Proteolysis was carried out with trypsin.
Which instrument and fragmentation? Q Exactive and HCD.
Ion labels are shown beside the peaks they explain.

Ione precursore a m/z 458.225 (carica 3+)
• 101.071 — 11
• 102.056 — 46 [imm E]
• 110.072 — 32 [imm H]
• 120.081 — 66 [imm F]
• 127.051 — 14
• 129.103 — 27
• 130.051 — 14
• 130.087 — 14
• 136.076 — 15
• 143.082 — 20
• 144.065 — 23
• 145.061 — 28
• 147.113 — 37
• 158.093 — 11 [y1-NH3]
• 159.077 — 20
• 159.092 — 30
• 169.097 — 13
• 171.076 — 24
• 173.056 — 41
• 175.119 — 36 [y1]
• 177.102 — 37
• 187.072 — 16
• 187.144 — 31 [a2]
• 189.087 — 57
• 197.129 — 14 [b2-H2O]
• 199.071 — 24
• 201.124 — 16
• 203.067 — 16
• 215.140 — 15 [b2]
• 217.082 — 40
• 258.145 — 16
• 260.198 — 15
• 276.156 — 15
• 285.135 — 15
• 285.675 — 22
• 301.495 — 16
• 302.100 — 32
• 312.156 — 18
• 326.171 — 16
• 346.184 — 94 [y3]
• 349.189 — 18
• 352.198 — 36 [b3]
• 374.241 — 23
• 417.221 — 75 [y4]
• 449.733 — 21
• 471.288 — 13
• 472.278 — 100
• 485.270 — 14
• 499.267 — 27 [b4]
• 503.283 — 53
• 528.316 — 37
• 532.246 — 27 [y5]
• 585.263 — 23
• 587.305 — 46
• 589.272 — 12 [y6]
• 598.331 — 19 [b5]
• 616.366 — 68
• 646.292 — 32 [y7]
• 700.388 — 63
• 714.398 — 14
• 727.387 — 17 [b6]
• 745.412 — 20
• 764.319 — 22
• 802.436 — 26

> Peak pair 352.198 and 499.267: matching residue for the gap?
The observed gap, 147.069, agrees with the residue mass of phenylalanine (F), 147.068.

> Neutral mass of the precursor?
1371.653 Da, where the mass equals 3 times (m/z − 1.00728).

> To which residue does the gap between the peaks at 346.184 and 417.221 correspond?
They sit 71.037 apart, and that matches alanine (A) (residue mass 71.037).

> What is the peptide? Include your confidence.
TIHFVEGGDAGNR (very high)